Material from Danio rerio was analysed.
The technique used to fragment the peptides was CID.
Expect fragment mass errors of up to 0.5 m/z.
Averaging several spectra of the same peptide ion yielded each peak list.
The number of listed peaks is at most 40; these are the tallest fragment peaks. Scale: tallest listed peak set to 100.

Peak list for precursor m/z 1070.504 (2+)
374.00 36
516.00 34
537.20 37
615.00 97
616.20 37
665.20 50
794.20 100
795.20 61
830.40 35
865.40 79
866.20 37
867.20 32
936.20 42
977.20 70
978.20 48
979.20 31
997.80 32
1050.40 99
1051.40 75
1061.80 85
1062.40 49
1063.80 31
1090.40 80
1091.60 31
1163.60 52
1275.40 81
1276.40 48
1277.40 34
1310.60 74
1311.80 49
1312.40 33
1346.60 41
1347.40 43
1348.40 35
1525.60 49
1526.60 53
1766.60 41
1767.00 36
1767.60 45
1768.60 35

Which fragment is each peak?
- 374.00: y4
- 537.20: y5
- 665.20: y6
- 794.20: y7
- 865.40: y8
- 936.20: y9
- 1050.40: y10
- 1163.60: y11
- 1310.60: y12
- 1525.60: y14
- 516.00: b4
- 615.00: b5
- 830.40: b7
- 977.20: b8
- 1090.40: b9
- 1275.40: b11
- 1346.60: b12
- 1766.60: b15
- 795.20: y7 iso1
- 978.20: b8 iso1
- 1051.40: y10 iso1
- 1091.60: b9 iso1
- 1276.40: b11 iso1
- 1347.40: b12 iso1
- 1526.60: y14 iso1

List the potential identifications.
Q(pyro)M(ox)EQVSQFLNAAEQYGVAK 99%

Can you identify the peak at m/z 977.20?
The peak at m/z 977.20 is b8: the first 8 residues (QMEQVSQF), charge 1+.

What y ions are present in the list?
y4, y5, y6, y7, y8, y9, y10, y11, y12 and y14.

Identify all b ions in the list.
b4, b5, b7, b8, b9, b11, b12 and b15.